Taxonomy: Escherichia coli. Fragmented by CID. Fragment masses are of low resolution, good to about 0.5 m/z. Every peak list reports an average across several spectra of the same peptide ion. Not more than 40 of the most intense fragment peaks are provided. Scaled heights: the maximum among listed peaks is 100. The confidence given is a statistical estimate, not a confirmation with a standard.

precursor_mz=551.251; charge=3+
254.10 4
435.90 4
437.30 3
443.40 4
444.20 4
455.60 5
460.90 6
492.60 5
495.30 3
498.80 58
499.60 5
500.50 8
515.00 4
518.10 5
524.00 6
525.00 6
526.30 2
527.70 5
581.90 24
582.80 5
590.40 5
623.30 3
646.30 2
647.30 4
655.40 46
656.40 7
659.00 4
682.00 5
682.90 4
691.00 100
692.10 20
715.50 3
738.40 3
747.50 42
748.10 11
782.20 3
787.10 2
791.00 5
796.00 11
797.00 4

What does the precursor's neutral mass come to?
The value is 1650.731 Da, the product of (m/z − 1.00728) and 3.

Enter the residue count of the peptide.
14 residues in total.

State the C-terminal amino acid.
Arginine, R.

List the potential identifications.
1. ASLAM(ox)YNTHEEVDR (99%)

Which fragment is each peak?
647.30 y5; 443.40 y7(2+); 581.90 y9(2+); 655.40 y10(2+); 691.00 y11(2+); 747.50 y12(2+); 498.80 y12(3+); 791.00 y13(2+); 254.10 b3-18